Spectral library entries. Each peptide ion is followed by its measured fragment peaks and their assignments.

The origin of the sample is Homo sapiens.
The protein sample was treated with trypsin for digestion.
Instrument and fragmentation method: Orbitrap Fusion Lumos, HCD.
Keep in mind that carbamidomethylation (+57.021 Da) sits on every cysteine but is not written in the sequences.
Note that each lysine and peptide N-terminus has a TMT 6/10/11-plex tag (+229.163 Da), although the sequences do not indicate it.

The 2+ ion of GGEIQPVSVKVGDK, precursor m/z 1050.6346
116.734 [13], 116.743 [11], 178.320 [22],
221.436 [8], 230.170 [52] whole tag, 298.406 [8],
376.276 [68] y1, 445.265 [16] a3, 473.256 [53] b3,
548.328 [21] y3, 558.344 [12] a4, 586.341 [42] b4,
595.889 [9] y7(2+), 647.392 [14] y4, 686.403 [18] a5,
693.942 [45] y9(2+), 714.401 [100] b5, 727.448 [24] b10(2+),
757.974 [12] y10(2+), 776.978 [14] b11(2+), 811.440 [14] b6,
814.503 [13] y11(2+), 863.005 [55] b13(2+), 871.996 [11],
910.531 [20] b7, 972.077 [14], 997.546 [15] b8,
1004.648 [15] y5, 1041.627 [34] precursor-H2O(2+), 1096.618 [11] b9,
1190.760 [22] y7, 1386.879 [67] y9, 1488.781 [11],
1497.869 [10]
Estimated probability: 0.99